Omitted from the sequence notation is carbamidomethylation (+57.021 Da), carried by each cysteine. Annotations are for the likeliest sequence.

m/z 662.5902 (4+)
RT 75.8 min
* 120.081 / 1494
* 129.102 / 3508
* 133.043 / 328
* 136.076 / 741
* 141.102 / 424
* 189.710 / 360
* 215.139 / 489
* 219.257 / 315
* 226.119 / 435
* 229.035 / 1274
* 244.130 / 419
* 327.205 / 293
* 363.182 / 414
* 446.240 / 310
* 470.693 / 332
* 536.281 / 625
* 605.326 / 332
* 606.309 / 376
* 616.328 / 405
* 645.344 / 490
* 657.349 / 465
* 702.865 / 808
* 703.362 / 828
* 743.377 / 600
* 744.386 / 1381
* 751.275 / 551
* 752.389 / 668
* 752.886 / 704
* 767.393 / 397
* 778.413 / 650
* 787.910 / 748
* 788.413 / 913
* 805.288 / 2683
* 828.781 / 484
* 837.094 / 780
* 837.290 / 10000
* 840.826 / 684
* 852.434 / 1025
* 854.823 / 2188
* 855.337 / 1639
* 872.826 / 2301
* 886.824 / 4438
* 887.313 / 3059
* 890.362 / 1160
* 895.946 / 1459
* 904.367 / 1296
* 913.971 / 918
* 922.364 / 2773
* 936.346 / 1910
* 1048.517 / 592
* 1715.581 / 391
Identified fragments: 226.119 = b2-H2O, 244.130 = b2, 363.182 = y3, 606.309 = y6, 616.328 = b6, 645.344 = y13++, 702.865 = y14++, 703.362 = y14++ isotope, 743.377 = y15-H2O++, 744.386 = b7, 752.389 = y15++, 752.886 = y15++ isotope, 787.910 = y16++, 788.413 = y16++ isotope, 852.434 = y17++, 895.946 = y18++
Top hit: KDTVATQLSEAVDATRGAVQSGVDKT, probability 0.90
Chemical formula: C109H187N33O43; Error: -5.4 ppm; Matched intensity: 19%; Bonds covered: 11 of 25; Protein: Perilipin-3 (PLIN3, O60664); Location: 140-165; Taxon: Homo sapiens; Neutral mass: 2646.332 Da; Residues whose order the peaks leave open: K1-D2, T3-T6, A14-Q20, S21-V23, D24-T26

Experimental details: The sample derives from Homo sapiens. Experimental condition: material: frontal cortex; clinical group: Alzheimer's disease. Proteolysis: Lys-N. Spectra were recorded on Orbitrap Eclipse using HCD fragmentation.